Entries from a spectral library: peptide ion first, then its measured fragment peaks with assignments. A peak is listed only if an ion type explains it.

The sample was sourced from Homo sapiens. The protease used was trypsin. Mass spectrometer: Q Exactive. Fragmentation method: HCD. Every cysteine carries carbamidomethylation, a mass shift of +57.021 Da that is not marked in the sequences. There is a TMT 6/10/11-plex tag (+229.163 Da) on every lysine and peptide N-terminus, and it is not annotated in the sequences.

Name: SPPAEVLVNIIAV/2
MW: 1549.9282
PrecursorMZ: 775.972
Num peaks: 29
157.133 15 int IA-CO
169.097 17 int PA
185.128 42 int IA
185.165 44 int VL-CO
189.124 20 y2
199.181 11 int II-CO
200.140 60 int NI-CO
213.160 63 int VL
214.119 75 int VN
227.175 14 int II
228.134 60 int NI
229.118 10 int EV
230.170 95 whole tag
317.203 81 b1
327.203 82 int LVN
341.218 24 int NII
342.202 15 int EVL
395.192 50 int PPAE
494.261 59 int PPAEV
582.345 92 b4
607.344 22 int PPAEVL
683.390 18 a5
711.388 948 b5
782.461 62 a6
810.456 999 b6
895.547 21 a7
923.540 402 b7
1022.611 63 b8
1136.653 187 b9
Probability correct: 99%

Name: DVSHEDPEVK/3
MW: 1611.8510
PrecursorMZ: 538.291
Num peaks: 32
199.108 107 int PE-CO
225.098 40 int SH
227.103 144 int PE
230.170 521 whole tag
267.108 34 int HE
325.677 139 b4-H2O++
334.682 286 b4++
342.129 37 int EDP
345.197 354 b1
351.223 90 y4++
364.124 50 int HED-H2O
376.276 579 y1
382.135 62 int HED
390.198 33 b5-H2O++
399.203 176 b5++
416.270 122 a2
444.266 328 b2
447.710 56 b6-H2O++
456.716 516 b6++
475.344 583 y2
503.303 126 a3
513.287 245 b3-H2O
531.298 999 b3
586.374 86 y3-H2O
604.386 266 y3
640.363 81 a4
650.348 37 b4-H2O
668.357 136 b4
701.440 697 y4
797.400 33 b5
816.469 68 y5
912.428 114 b6
Probability correct: 99%

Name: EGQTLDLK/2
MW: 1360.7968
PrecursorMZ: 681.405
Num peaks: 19
230.170 999 whole tag
331.217 138 a1
359.212 284 b1
376.276 327 y1
416.234 120 b2
489.360 867 y2
516.298 99 a3
544.292 232 b3
604.386 190 y3
645.339 217 b4
672.398 72 prec-H2O++
717.470 121 y4
730.426 73 a5
758.424 38 b5
818.517 113 y5
873.451 881 b6
946.579 38 y6
986.528 136 b7
1003.601 147 y7
Probability correct: 99%

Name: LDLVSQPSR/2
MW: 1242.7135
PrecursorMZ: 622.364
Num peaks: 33
157.097 38 int PS-CO
158.092 93 y1-NH3
175.119 362 y1
185.092 87 int PS
201.123 27 int DL-CO
213.160 26 int LV
229.118 68 int DL
230.170 999 whole tag
245.124 133 y2-NH3
315.259 201 a1
328.186 36 int DLV
342.177 545 y3-NH3
343.254 201 b1
359.204 216 y3
430.285 30 a2
458.281 752 b2
470.236 35 y4-NH3
543.371 36 a3
571.365 574 b3
574.295 145 y5
613.359 99 prec-H2O++
642.439 42 a4
670.433 349 b4
673.363 147 y6
739.455 160 b5-H2O
757.465 222 b5
768.435 25 y7-H2O
786.447 739 y7
857.531 86 a6
867.514 117 b6-H2O
884.449 27 y8-NH3
885.525 201 b6
901.472 345 y8
Probability correct: 99%

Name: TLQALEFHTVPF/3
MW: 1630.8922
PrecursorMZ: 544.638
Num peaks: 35
120.081 286 F immonium
166.086 36 y1
221.103 357 int HT-H2O
230.170 152 whole tag
239.114 144 int HT
243.134 44 int LE
257.139 84 int FH-CO
263.139 999 y2
285.134 198 int FH
303.223 71 a1
331.218 375 b1
338.183 34 int HTV
368.171 291 int FHT-H2O
386.182 88 int FHT
396.166 63 int EFH-H2O
414.177 108 int EFH
416.306 89 a2
426.291 36 b2-H2O
444.302 520 b2
515.225 60 int EFHT
572.360 842 b3
585.329 101 b8++
615.403 110 a4
626.372 44 b4-NH3
626.847 379 b9-H2O++
635.853 81 b9++
643.397 791 b4
728.486 44 a5
756.481 350 b5
857.529 105 a6
868.498 47 b6-NH3
885.524 927 b6
1004.596 95 a7
1015.574 31 b7-NH3
1032.592 473 b7
Probability correct: 99%

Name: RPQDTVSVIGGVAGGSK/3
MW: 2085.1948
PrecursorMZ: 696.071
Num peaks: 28
171.112 44 int IG
228.134 49 int IGG
230.170 880 whole tag
363.708 349 b4++
376.276 455 y1
414.231 131 b5++
463.308 148 y2
463.767 222 b6++
498.277 281 b7-H2O++
507.282 832 b7++
520.329 300 y3
547.814 253 b8-H2O++
556.817 570 b8++
577.351 929 y4
613.358 268 b9++
641.869 275 b10++
648.388 999 y5
670.379 543 b11++
726.411 170 b4
804.479 136 y7
861.500 500 y8
974.585 82 y9
995.541 57 b7-H2O
1013.556 230 b7
1084.630 324 a8
1112.621 266 b8
1311.761 72 a11
1339.755 166 b11
Probability correct: 99%